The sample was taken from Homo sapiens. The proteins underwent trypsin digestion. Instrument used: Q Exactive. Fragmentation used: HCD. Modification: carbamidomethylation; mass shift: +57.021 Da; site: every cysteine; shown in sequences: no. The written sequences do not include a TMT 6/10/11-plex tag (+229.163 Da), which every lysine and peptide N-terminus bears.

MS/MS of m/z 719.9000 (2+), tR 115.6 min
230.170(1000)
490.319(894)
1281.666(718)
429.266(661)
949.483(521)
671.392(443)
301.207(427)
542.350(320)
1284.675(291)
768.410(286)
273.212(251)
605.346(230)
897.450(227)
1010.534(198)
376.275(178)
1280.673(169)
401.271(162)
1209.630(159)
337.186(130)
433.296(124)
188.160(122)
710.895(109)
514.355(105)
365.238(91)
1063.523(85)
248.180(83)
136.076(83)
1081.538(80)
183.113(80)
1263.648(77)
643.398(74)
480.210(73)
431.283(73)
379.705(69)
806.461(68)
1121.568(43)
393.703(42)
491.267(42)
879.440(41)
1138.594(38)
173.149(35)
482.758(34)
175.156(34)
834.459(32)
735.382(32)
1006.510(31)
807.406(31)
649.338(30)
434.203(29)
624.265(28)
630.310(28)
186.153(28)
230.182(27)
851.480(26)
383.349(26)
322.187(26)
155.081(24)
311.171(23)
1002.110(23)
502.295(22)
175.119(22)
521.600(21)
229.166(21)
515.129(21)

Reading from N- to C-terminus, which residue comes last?
Lysine, symbol K.

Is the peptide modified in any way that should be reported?
Nope.

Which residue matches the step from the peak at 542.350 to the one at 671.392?
The gap is 129.042, which matches glutamate (E), residue mass 129.043.

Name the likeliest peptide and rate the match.
AQLEYDGGK
ID confidence: near certain, 99%

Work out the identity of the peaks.
  136.08 Y immonium
  230.17 whole tag
  273.21 a1
  301.21 b1
  376.28 y1
  401.27 a2
  429.27 b2
  433.30 y2
  490.32 y3
  514.36 a3
  542.35 b3
  605.35 y4
  643.40 a4
  671.39 b4
  710.90 precursor-H2O(2+)
  768.41 y5
  806.46 a5
  834.46 b5
  879.44 y6-H2O
  897.45 y6
  949.48 b6
  1006.51 b7
  1010.53 y7
  1063.52 b8
  1121.57 y8-NH3
  1138.59 y8

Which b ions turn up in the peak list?
b1, b2, b3, b4, b5, b6, b7 and b8.

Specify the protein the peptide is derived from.
FYVE, RhoGEF and PH domain-containing protein 4 (FGD4, Q96M96), residues 598 to 606.

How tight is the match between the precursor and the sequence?
Expected m/z 719.9007; deviation -1.0 ppm.